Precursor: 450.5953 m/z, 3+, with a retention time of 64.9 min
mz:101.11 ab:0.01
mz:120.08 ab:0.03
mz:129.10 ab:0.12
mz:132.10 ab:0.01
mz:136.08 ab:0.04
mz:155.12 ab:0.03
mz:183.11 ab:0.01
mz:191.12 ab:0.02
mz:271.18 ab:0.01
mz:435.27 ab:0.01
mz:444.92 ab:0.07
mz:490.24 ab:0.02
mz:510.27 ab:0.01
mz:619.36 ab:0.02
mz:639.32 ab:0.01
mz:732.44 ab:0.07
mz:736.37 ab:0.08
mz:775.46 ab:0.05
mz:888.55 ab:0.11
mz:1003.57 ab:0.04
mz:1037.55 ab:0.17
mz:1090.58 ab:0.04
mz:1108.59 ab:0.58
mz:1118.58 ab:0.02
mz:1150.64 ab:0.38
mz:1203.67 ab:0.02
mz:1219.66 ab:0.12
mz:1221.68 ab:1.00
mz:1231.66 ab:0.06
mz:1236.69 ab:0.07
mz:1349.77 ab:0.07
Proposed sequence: KAFDRPSLFRI
Chance of being right: 0.99
Calculated monoisotopic mass: 1348.7616 Da
Mass error: +1.9 ppm
Matched intensity: 56%
Backbone bonds with an ion: 7 of 10
Protein match: Zinc finger protein 564 (ZNF564, Q8TBZ8)
Protein positions: 260-270
Peak identities: 132.10 is y1 +I; 435.27 is y3 +FR; 732.44 is y6 +PSL; 888.55 is y7 +R; 1003.57 is y8 +D; 1150.64 is y9 +F; 1221.68 is y10 +A; 271.18 is y2-NH3; 1203.67 is y10-H2O; 183.11 is b2-NH3; 101.11 is a1; 444.92 is prec-NH3³⁺; 1349.77 is prec; 490.24 is int AFDR; 120.08 is imm F

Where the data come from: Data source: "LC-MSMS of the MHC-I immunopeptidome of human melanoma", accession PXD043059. The origin of the sample is Homo sapiens. Prep note: protease digestion skipped. Instrument of acquisition: orbitrap.